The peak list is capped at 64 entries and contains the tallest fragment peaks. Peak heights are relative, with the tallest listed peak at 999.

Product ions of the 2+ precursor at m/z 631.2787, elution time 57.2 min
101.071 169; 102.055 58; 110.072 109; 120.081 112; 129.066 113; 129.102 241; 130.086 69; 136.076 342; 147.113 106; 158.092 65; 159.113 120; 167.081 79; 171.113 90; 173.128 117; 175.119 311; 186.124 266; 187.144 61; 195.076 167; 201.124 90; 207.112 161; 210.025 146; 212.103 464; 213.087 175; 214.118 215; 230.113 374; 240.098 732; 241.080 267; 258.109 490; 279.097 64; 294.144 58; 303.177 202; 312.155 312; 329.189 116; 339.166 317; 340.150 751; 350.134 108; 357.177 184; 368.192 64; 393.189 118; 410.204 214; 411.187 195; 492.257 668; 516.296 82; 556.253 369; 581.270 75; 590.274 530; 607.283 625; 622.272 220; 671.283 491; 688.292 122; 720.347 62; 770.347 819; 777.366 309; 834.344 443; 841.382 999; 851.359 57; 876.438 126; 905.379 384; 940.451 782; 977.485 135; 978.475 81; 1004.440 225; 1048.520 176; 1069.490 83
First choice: QEVAYDYAM(ox)R 0.99
Monoisotopic mass: 1260.5445 Da | Precursor mass error: -1.3 ppm | Explained intensity: 68% | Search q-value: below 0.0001 | Protein match: alpha-mannosidase (DPMN_035724, A0A9D4M9P2) | Position in protein: 747-756 | Observed mass: 1260.543 Da | Order taken from the database: Q1-E2, A8-M9
Peak annotations: y1 (175.12), y3 (393.19), y4 (556.25), y5 (671.28), y6 (834.34), y7 (905.38), y8 (1004.44), b2 (258.11), b3 (357.18), y1-NH3 (158.09), y4-CH4SO (492.26), y5-CH4SO (607.28), y6-CH4SO (770.35), y7-CH4SO (841.38), y8-CH4SO (940.45), y9-CH4SO (1069.49), b2-H2O (240.10), b2-NH3 (241.08), b3-H2O (339.17), b3-NH3 (340.15), b4-H2O (410.20), b4-NH3 (411.19), b6-H2O (688.29), b7-H2O (851.36), a1 (101.07), a2 (230.11), precursor-H2O^2 (622.27), int. VA (171.11), int. YD (279.10), int. AYD (350.13), E immonium (102.06), Y immonium (136.08)

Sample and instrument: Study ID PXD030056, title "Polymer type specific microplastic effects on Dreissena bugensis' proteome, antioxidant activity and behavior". The sample originates from Dreissena rostriformis bugensis. The sample: material: digestive gland. Protein cleavage by trypsin. Source instrument: Q Exactive HF-X.